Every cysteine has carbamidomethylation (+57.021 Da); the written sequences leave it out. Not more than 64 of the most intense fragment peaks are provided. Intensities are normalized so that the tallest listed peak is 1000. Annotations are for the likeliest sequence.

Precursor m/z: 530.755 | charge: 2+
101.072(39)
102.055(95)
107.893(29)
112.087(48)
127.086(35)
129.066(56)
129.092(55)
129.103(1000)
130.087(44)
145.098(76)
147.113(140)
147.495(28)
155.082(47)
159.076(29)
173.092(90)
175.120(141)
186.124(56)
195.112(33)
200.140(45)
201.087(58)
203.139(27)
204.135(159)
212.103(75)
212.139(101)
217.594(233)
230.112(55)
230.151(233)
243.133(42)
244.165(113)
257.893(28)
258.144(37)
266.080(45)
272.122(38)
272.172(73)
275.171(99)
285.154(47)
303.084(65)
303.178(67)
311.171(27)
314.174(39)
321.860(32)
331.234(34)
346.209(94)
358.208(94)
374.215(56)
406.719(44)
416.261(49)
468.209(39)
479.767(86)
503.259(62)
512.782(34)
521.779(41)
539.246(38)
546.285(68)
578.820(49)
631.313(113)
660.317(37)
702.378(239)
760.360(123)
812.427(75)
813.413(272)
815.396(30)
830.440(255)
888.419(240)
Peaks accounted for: [(101.07, "imm. Q"), (102.06, "imm. E"), (112.09, "imm. R-NH3"), (145.10, "a2"), (155.08, "b2-H2O"), (173.09, "b2"), (175.12, "y1"), (212.10, "b3-H2O"), (230.11, "b3"), (303.18, "y2"), (374.22, "y3"), (503.26, "y4"), (631.31, "y5"), (760.36, "y6"), (888.42, "y8")]
Sequence: ATGAEQEAQR
Assignment confidence: almost certain, 99%
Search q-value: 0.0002
Taxon: Homo sapiens

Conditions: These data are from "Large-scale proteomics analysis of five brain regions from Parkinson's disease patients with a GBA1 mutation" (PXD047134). Sampled organism(s): Homo sapiens. The sample: material: brain tissue; clinical group: idiopathic Parkinson's disease. The protease used was trypsin. The fragmentation method was HCD, and the measurements were made on Q Exactive HF.